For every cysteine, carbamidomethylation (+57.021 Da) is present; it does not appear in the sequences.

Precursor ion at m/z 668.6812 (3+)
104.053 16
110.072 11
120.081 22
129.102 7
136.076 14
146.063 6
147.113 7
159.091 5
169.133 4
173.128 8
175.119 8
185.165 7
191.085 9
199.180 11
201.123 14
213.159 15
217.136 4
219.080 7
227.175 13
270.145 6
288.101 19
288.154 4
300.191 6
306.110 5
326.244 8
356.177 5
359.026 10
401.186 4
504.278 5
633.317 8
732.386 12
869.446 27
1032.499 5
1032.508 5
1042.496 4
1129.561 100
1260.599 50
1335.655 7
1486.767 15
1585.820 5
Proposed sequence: MSSLVLIMPYHVESLER
Posterior probability: 0.99
Modifications: none; Calculated mass: 2003.0220 Da; Protein's organism: Danio rerio
Interpreted peaks: {"104.053": "imm. M", "110.072": "imm. H", "136.076": "imm. Y", "173.128": "int(SL-CO)", "175.119": "y1", "185.165": "int(LV-CO)", "191.085": "a2", "199.180": "int(LI-CO)", "201.123": "int(SL)", "213.159": "int(LV)", "219.080": "b2", "227.175": "int(LI)", "270.145": "int(SSL-H2O)", "288.101": "b3-H2O", "288.154": "int(SSL)", "300.191": "int(SLV)", "306.110": "b3", "326.244": "int(LVL)", "401.186": "b4-H2O", "504.278": "y4", "633.317": "y5", "732.386": "y6", "869.446": "y7", "1032.508": "y8", "1129.561": "y9", "1260.599": "y10", "1486.767": "y12"}

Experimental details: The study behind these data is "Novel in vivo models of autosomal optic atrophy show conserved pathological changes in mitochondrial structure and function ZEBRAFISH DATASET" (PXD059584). Sample from Danio rerio. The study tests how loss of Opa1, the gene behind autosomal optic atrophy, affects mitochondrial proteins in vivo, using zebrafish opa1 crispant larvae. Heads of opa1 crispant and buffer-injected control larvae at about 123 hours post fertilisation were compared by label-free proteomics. Recorded for this sample: material: larval heads. The proteins were cleaved with trypsin. MS instrument: Q Exactive. Multiply charged fragments may be listed at their singly charged m/z, since the data were charge-deconvoluted.